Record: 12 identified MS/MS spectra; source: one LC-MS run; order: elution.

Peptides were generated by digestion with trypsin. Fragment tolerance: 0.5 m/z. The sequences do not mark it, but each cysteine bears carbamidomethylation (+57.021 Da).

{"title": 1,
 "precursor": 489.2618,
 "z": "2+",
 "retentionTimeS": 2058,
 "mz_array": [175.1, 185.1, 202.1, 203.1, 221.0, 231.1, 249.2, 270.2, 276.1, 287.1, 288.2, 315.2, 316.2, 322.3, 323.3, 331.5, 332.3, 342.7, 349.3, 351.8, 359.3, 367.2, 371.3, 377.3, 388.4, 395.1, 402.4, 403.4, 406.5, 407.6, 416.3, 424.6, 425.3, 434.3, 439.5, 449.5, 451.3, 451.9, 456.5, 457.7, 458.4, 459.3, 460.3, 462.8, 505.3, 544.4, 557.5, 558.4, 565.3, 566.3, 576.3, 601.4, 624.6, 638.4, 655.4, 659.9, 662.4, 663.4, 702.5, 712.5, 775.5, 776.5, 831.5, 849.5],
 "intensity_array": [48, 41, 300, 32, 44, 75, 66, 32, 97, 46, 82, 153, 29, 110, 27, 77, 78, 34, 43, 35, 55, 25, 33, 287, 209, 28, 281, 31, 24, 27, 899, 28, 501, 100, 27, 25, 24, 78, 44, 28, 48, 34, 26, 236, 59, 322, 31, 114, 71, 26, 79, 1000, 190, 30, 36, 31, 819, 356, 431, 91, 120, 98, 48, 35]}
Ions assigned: y(1) 175.1 | b(3) 276.1 | y(2) 288.2 | a(4) 349.3 | b(4)-H2O 359.3 | b(4) 377.3 | y(3) 402.4 | y(3) M+1 403.4 | b(5)-H2O 416.3 | y(8)++ 425.3 | b(5) 434.3 | b(6) 505.3 | y(5) 544.4 | b(7)-H2O 558.4 | b(7) 576.3 | y(6) 601.4 | y(7) 702.5 | a(9) 775.5 | y(8)-H2O 831.5 | y(8) 849.5
Sequences that fit:
1. GAFTGAANLR	99%
Modified residues: none
Formula: C42H68N14O13
Bond coverage: 8 of 9

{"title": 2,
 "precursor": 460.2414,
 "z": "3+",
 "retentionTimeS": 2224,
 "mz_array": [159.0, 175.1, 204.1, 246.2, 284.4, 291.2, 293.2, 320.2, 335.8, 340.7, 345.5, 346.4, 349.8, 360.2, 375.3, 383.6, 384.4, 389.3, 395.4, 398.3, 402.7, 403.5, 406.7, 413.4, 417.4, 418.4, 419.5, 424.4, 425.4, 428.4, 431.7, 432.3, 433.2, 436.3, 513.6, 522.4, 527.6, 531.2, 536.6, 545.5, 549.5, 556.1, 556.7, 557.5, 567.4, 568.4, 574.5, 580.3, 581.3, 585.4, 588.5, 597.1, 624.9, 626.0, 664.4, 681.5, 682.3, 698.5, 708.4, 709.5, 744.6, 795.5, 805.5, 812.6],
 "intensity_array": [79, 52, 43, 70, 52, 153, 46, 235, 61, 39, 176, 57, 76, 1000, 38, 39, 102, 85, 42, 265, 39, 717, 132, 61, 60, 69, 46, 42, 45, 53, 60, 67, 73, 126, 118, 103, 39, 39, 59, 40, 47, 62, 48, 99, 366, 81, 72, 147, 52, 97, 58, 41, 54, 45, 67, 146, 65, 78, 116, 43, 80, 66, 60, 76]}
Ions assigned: y(2) 204.1 | y(3) 291.2 | b(6)++ 349.8 | b(7)++ 406.7 | b(3) 413.4 | y(4)-H2O 436.3 | y(10)++ 557.5 | y(5) 567.4 | y(5) M+1 568.4 | b(5) 585.4 | b(10)++ 588.5 | y(6) 681.5 | y(6) M+1 682.3 | b(6) 698.5 | b(7) 812.6
Sequences that fit:
1. KHFGDLNLYSGK	99%
Modified residues: none
Formula: C63H95N17O18
Bond coverage: 7 of 11

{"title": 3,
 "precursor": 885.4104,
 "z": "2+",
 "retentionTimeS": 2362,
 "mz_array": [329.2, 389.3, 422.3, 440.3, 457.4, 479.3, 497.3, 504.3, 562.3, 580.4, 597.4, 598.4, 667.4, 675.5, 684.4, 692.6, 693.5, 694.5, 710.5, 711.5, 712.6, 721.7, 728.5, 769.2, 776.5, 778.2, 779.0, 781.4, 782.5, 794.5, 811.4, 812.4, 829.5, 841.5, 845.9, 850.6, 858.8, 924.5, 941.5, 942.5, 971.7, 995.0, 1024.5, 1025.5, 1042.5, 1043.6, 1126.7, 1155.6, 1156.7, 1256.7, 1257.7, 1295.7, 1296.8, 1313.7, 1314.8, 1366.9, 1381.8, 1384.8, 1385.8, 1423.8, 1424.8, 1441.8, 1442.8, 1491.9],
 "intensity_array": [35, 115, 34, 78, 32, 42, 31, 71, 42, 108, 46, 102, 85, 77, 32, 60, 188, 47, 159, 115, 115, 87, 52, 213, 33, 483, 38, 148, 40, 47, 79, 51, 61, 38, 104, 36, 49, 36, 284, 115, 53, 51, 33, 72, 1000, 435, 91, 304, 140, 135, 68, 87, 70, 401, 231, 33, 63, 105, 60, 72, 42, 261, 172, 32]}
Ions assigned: b(3) 329.2 | y(4) 389.3 | b(5)-NH3 440.3 | b(5) 457.4 | b(6)-NH3 497.3 | y(5) 504.3 | b(7)-H2O 597.4 | b(7)-NH3 598.4 | y(6) 667.4 | b(8)-H2O 710.5 | y(14)-H2O++ 712.6 | y(14)++ 721.7 | b(8) 728.5 | y(15)-H2O++ 769.2 | y(15)++ 778.2 | y(7) 781.4 | y(7) M+1 782.5 | b(9) 829.5 | y(8)-NH3 924.5 | y(8) 941.5 | y(8) M+1 942.5 | b(10)-H2O 971.7 | y(9)-H2O 1024.5 | y(9)-NH3 1025.5 | y(9) 1042.5 | y(9) M+1 1043.6 | y(10) 1155.6 | y(10) M+1 1156.7 | y(11) 1256.7 | y(11) M+1 1257.7 | y(12)-H2O 1295.7 | y(12)-H2O M+1 1296.8 | y(12) 1313.7 | y(12) M+1 1314.8 | y(13)-H2O 1366.9 | b(13) 1381.8 | y(13) 1384.8 | y(13) M+1 1385.8 | y(14)-H2O 1423.8 | y(14) 1441.8 | y(14) M+1 1442.8 | b(15)-H2O 1491.9
Sequences that fit:
1. TNIGAGTITCNYDGANK	99%
Modified residues: only the fixed ones
Formula: C72H116N22O28S
Bond coverage: 12 of 16

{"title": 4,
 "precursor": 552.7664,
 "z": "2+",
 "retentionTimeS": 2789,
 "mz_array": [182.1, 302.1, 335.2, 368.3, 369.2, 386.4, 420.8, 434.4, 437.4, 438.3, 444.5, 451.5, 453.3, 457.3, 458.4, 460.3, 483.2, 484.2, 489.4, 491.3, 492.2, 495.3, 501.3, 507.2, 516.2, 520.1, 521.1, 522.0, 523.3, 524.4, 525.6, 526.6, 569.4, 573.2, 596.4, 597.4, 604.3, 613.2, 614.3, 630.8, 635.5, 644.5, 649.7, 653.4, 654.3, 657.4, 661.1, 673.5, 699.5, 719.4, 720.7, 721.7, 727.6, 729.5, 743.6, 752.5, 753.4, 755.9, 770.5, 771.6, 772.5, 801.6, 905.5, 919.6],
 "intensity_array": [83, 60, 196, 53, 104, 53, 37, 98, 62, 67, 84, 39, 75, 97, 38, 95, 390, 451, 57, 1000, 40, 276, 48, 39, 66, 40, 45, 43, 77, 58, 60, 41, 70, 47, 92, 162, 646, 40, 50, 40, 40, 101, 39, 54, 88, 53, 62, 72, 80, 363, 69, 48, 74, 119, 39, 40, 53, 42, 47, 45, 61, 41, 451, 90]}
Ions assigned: b(2)-H2O 182.1 | y(2) 335.2 | b(3)-H2O 368.3 | b(3)-NH3 369.2 | y(3) 434.4 | y(7)++ 453.3 | b(4)-H2O 483.2 | b(4)-NH3 484.2 | y(4) 491.3 | y(4) M+1 492.2 | b(4) 501.3 | b(5)-H2O 596.4 | y(5) 604.3 | b(5) 614.3 | b(6)-H2O 653.4 | b(6)-NH3 654.3 | y(6) 719.4 | b(7)-H2O 752.5 | b(7)-NH3 753.4 | b(7) 770.5 | y(7) 905.5
Sequences that fit:
1. QAWDLGVCR	99%
Modified residues: only the fixed ones
Formula: C47H73N15O14S
Bond coverage: 6 of 8
Protein match: E3 ubiquitin-protein ligase TRIM21 (Trim21, D4ACF2)
Protein positions: 365-373

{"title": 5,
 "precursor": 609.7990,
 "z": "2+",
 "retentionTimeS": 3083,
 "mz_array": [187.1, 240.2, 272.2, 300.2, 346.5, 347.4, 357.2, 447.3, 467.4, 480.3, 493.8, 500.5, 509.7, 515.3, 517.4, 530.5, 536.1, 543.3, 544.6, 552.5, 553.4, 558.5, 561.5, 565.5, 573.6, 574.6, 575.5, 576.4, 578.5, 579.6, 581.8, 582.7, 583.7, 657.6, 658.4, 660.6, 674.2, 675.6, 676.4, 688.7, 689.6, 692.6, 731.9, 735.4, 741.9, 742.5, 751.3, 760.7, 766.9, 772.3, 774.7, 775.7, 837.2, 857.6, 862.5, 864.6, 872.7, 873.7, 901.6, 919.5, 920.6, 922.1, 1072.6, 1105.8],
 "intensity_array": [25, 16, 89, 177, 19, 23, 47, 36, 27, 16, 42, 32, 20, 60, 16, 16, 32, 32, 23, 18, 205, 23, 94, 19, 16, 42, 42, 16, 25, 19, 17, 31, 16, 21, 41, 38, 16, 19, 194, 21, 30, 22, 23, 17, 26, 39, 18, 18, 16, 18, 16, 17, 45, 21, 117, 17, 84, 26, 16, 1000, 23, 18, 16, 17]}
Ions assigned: a(2) 272.2 | b(2) 300.2 | b(3) 357.2 | y(4) 447.3 | a(4) 515.3 | y(9)++ 553.4 | y(5) 561.5 | y(6) 676.4 | y(7) 862.5 | y(8) 919.5 | y(8) M+1 920.6
Sequences that fit:
1. LWGWDNTQAK	99%
Modified residues: none
Formula: C56H79N15O16
Bond coverage: 6 of 9

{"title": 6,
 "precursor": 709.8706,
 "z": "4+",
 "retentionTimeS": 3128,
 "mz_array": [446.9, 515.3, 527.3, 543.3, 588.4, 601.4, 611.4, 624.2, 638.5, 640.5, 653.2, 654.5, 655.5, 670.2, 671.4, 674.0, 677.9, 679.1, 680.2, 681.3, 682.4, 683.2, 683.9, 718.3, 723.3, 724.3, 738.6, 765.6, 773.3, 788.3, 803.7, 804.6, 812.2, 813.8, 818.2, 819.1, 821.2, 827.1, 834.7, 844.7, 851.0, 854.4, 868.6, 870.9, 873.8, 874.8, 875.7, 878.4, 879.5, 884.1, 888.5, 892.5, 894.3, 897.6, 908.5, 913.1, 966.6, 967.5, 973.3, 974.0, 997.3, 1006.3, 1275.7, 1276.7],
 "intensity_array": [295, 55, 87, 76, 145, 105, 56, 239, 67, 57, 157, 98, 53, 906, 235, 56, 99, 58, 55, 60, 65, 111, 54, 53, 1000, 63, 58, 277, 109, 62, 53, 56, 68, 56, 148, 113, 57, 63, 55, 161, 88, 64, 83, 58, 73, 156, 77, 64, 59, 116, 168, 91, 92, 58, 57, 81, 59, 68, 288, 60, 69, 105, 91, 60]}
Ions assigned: y(7)++ 446.9 | y(4) 515.3 | a(7) 527.3 | y(10)++ 601.4 | y(5)-NH3 611.4 | y(16)+++ 624.2 | b(14)++ 654.5 | b(8) 670.2 | b(8) M+1 671.4 | y(19)+++ 723.3 | b(16)++ 738.6 | y(13)++ 765.6 | y(7) 892.5 | y(26)+++ 894.3 | b(11) 967.5 | b(20)++ 973.3
Sequences that fit:
1. RGGGVGADPAEALRPACPPDYTLALRR	90%
Modified residues: only the fixed ones
Formula: C121H198N40O37S
Bond coverage: 8 of 26

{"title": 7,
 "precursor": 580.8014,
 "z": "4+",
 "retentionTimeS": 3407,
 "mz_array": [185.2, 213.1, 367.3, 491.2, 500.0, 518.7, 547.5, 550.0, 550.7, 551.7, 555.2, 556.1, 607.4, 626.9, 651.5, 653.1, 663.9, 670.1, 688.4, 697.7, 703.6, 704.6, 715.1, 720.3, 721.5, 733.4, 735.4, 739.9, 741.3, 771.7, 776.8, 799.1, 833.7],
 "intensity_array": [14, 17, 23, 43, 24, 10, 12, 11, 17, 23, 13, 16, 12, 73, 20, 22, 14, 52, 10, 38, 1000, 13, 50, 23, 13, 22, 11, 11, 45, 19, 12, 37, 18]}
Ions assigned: y(5)++ 367.3 | y(7)++ 500.0 | b(10)-H2O++ 551.7 | y(15)+++ 626.9 | y(17)+++ 703.6 | y(11)++ 720.3 | y(5) 733.4 | y(18)+++ 741.3
Sequences that fit:
1. VITELVINHTSDQHPWFQR	99%
Modified residues: none
Formula: C105H158N30O30
Bond coverage: 6 of 18

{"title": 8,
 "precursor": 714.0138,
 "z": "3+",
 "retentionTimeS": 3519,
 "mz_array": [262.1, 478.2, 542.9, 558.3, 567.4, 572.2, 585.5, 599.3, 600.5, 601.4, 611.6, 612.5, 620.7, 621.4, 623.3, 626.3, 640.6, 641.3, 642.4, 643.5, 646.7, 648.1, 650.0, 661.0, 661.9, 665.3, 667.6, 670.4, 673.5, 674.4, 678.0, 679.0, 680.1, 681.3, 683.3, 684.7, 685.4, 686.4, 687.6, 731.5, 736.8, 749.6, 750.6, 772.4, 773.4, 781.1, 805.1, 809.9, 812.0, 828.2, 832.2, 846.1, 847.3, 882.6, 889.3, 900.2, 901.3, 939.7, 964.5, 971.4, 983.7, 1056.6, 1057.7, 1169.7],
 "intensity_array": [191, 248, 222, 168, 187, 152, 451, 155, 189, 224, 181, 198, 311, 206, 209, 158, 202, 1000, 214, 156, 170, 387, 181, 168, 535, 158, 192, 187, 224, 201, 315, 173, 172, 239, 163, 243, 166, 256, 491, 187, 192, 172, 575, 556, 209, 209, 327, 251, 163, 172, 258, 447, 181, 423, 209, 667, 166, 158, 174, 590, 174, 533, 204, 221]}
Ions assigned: y(2) 262.1 | y(4) 478.2 | y(9)++ 542.9 | b(11)++ 585.5 | y(10)++ 599.3 | b(12)++ 620.7 | y(5)-H2O 623.3 | b(6)-H2O 626.3 | y(5) 641.3 | y(5) M+1 642.4 | y(11)++ 648.1 | b(7) 731.5 | b(14)++ 750.6 | y(6) 772.4 | y(6) M+1 773.4 | b(15)++ 832.2 | b(16)++ 882.6 | y(7) 900.2 | y(7) M+1 901.3 | y(8) 971.4 | b(18)++ 983.7 | b(10) 1056.6 | b(10) M+1 1057.7 | b(11) 1169.7
Sequences that fit:
1. LAEQTTSDPLIAQMYTDSR	99%
Modified residues: none
Formula: C90H146N24O34S
Bond coverage: 12 of 18

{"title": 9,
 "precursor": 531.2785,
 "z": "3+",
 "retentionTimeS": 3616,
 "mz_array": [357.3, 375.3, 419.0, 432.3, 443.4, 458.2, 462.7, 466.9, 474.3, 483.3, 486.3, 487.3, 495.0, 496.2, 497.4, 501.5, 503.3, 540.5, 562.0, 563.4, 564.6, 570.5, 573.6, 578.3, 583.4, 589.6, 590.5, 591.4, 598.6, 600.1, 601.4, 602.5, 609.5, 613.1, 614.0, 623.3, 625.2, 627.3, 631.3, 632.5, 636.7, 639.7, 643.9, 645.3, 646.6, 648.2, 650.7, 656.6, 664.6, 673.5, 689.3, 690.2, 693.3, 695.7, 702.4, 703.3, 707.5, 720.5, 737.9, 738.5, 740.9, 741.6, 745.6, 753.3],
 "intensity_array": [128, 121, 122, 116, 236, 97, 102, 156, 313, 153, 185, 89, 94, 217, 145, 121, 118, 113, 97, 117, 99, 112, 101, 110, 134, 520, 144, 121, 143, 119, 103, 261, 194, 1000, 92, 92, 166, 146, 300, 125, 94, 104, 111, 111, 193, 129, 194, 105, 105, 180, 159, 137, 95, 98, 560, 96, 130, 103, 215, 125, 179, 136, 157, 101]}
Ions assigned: y(3) 375.3 | y(4) 474.3 | y(8)++ 483.3 | b(6) 627.3 | y(6) 689.3 | y(12)++ 702.4 | b(13)++ 737.9
Sequences that fit:
1. STPVELEFSQVEKV	99%
Modified residues: none
Formula: C71H114N16O25
Bond coverage: 6 of 13

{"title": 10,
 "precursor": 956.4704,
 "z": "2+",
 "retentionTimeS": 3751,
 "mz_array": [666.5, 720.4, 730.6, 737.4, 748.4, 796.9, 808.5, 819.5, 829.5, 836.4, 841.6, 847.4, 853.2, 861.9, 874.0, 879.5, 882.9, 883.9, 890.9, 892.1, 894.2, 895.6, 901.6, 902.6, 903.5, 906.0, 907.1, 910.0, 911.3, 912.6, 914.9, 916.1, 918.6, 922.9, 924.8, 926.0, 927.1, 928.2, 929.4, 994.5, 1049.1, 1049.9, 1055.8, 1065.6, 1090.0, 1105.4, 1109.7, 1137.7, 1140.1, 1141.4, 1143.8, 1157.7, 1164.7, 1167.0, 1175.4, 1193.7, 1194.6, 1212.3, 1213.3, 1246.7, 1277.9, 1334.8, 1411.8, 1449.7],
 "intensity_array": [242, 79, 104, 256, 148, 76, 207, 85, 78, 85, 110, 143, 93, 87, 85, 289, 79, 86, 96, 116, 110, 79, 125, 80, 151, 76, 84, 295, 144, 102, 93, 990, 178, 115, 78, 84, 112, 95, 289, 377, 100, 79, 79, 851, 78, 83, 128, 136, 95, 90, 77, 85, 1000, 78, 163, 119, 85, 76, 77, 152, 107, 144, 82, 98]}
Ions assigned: y(6) 666.5 | y(7) 737.4 | b(7) 748.4 | y(8) 808.5 | a(8) 819.5 | b(8)-H2O 829.5 | b(8) 847.4 | y(9) 879.5 | y(18)++ 907.1 | b(9) 918.6 | y(10) 994.5 | y(11) 1065.6 | b(12)-H2O 1157.7 | y(12) 1164.7 | b(13) 1246.7 | y(14) 1334.8 | y(15) 1449.7
Sequences that fit:
1. VFESDGIVADAAAGADYIK	99%
Modified residues: none
Formula: C85H130N20O30
Bond coverage: 10 of 18

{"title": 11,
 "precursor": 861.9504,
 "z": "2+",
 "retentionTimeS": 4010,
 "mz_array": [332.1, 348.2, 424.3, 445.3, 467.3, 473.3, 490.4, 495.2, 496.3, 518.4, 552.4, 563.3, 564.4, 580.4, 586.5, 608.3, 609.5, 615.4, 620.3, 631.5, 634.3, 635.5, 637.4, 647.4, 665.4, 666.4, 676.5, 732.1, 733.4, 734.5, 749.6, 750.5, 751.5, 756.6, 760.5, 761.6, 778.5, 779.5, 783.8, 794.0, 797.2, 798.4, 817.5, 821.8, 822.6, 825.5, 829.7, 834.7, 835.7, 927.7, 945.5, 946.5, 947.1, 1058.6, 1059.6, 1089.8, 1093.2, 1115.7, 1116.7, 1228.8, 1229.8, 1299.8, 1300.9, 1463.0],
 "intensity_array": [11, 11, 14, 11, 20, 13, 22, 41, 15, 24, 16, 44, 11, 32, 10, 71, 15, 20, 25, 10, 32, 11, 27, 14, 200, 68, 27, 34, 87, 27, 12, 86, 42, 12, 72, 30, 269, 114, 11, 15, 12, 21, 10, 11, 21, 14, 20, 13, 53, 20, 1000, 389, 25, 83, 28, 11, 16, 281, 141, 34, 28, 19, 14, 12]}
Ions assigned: b(4) 495.2 | b(4) M+1 496.3 | a(5) 580.4 | b(5) 608.3 | b(5) M+1 609.5 | y(6) 634.3 | y(6) M+1 635.5 | a(6) 637.4 | b(6) 665.4 | b(6) M+1 666.4 | y(14)++ 732.1 | y(7) 733.4 | y(7) M+1 734.5 | a(7) 750.5 | b(7)-H2O 760.5 | b(7)-H2O M+1 761.6 | b(7) 778.5 | b(7) M+1 779.5 | y(9) 945.5 | y(9) M+1 946.5 | y(10) 1058.6 | y(10) M+1 1059.6 | y(11) 1115.7 | y(11) M+1 1116.7 | y(12) 1228.8 | y(12) M+1 1229.8
Sequences that fit:
1. FIYALGIPDVGEETAK	99%
Modified residues: none
Formula: C80H123N17O25
Bond coverage: 7 of 15

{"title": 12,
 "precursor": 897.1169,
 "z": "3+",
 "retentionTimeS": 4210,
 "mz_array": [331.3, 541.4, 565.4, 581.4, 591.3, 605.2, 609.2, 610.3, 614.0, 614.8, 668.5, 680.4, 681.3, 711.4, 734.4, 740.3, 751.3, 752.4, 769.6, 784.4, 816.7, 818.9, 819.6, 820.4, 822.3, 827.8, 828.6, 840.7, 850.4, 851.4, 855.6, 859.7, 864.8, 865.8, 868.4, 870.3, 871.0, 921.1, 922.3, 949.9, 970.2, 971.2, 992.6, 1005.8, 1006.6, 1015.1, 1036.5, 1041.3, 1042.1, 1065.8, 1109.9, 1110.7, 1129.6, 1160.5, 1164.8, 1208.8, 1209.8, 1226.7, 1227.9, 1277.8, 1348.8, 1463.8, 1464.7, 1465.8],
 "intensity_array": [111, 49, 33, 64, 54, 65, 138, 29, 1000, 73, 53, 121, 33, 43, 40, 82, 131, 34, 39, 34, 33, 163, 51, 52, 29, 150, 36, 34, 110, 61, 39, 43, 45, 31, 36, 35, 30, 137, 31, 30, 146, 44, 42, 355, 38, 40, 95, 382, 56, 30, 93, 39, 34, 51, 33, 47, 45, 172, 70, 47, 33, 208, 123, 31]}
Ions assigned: y(2) 331.3 | y(4)-H2O 541.4 | y(10)++ 565.4 | b(6)-H2O 591.3 | b(6) 609.2 | b(6) M+1 610.3 | y(11)++ or y(17)+++ 614.0 | b(7) 680.4 | b(7) M+1 681.3 | y(21)+++ 740.3 | b(8) 751.3 | b(8) M+1 752.4 | y(6)-H2O 769.6 | y(15)-NH3++ or y(15)-H2O++ 818.9 | y(15)++ 827.8 | b(9) 850.4 | b(9) M+1 851.4 | y(18)++ 970.2 | y(19)++ 1005.8 | b(11) 1036.5 | y(20)++ 1041.3 | y(21)++ 1109.9 | y(10) 1129.6 | y(11)-H2O 1208.8 | y(11)-H2O M+1 1209.8 | y(11) 1226.7 | y(11) M+1 1227.9 | b(15) 1463.8 | b(15) M+1 1464.7
Sequences that fit:
1. (-17.03)-QMGATHAAVADQLADPASAILDIDRR	99%
Modified residues: cyclisation to pyroglutamate on the N-terminus
Formula: C113H185N35O39S
Bond coverage: 9 of 25